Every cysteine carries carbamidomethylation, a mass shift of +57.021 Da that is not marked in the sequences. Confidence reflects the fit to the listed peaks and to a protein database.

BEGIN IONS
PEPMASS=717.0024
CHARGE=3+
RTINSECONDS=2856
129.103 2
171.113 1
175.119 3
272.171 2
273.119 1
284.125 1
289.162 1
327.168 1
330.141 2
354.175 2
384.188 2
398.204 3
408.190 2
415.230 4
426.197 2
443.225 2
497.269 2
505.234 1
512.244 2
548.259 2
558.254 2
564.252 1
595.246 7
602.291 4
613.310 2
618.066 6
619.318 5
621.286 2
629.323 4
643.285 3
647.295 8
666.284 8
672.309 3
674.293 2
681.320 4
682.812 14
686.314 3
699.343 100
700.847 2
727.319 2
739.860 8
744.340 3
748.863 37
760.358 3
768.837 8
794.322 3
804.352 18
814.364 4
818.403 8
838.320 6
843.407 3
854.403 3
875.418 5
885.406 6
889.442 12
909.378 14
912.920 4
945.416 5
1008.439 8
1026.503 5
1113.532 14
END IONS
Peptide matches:
1. LGSNAVAGDAPSSHADPPSENR, 99%
PTMs: none | Elemental formula: C87H137N29O35 | Cleavages seen: 13 of 21 | Protein: WD domain, G-beta repeat-containing protein (BN1205_021140, B9Q479) | Position in protein: 81-102 | Species: Toxoplasma gondii | Precursor neutral mass: 2147.985 Da
Ion assignments: b2 at 171.11, y1 at 175.12, int(SNA) at 273.12, int(DAP) at 284.13, y2 at 289.16, int(GSNA) at 330.14, b4-18 at 354.18, a5 at 415.23, b5-17 at 426.20, b5 at 443.23, y4 at 505.23, int(PSSHAD) at 595.25, y5 at 602.29, y12^2+ at 647.30, y13^2+ at 682.81, y6 at 699.34, y15^2+ at 768.84, y16^2+ at 804.35, y7 at 814.36, y8 at 885.41

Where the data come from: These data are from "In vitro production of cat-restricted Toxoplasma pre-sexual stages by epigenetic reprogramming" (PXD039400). The study covers Homo sapiens and Toxoplasma gondii RH. Digestion: trypsin. Measured on Q Exactive HF.